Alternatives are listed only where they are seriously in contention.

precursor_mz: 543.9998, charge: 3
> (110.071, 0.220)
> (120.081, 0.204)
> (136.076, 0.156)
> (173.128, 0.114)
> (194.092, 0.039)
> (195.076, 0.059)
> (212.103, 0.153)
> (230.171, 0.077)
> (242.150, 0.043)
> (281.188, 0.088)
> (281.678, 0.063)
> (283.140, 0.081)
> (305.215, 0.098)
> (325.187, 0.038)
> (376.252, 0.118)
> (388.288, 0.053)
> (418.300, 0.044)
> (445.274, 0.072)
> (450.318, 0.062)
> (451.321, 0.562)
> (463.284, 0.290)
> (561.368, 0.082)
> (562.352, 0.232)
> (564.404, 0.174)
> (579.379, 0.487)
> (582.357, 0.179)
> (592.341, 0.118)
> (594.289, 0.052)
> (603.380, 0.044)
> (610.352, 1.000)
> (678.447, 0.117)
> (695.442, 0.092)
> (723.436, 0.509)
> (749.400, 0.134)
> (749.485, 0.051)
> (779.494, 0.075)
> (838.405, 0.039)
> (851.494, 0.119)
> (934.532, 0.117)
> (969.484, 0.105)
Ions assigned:
  610.352 b3
  451.321 y1
  723.436 b4
  579.379 y2
  463.284 b2
  562.352 y2-17
  120.081 imm F
  582.357 a3
  851.494 b5
  376.252 b1
  592.341 b3-18
  934.532 b6-18
  678.447 y3
  305.215 cleaved tag
  695.442 a4
  561.368 y2-18
  779.494 y4
  445.274 b2-18
  281.678 y2-17^2
  242.150 internal LQ
Putative IDs:
* [TMTpro]-ASFLQTVQK[TMTpro], 0.99
Calculated monoisotopic mass: 1628.9747 Da
Share of listed intensity explained: 72%
Backbone bonds with an ion: 8 of 8
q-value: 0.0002
Organism: Homo sapiens
Observed mass: 1628.978 Da
Residues whose order the peaks leave open: none

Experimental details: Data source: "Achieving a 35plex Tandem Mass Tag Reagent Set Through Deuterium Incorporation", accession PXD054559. Species: Homo sapiens. Cleavage enzyme: trypsin. Peptides were fragmented with HCD.